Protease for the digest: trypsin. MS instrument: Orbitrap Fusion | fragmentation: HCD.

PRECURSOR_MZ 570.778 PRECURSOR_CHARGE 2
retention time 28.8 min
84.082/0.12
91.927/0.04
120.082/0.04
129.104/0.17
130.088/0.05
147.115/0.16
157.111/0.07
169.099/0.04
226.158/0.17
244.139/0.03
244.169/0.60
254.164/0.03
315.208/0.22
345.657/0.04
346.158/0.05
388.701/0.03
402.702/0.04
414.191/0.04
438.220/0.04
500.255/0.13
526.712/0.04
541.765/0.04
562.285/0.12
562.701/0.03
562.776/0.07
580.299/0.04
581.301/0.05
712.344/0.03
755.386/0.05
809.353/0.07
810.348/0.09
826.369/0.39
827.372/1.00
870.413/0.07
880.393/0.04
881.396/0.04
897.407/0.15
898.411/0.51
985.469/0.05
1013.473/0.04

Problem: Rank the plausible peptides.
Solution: RPYYMDAPK
Posterior probability: 0.99
Other contenders: none found

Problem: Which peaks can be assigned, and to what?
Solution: 84.082 imm(K-NH3) | 129.104 y1-H2O | 130.088 y1-NH3 | 147.115 y1 | 226.158 y2-H2O | 244.169 y2 | 254.164 b2 | 315.208 y3 | 562.285 b4-H2O | 580.299 b4 | 826.369 b6 | 897.407 b7

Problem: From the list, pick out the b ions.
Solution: b2, b4, b6 and b7.

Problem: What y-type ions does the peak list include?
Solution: y1, y2 and y3.

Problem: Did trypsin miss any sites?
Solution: It has none.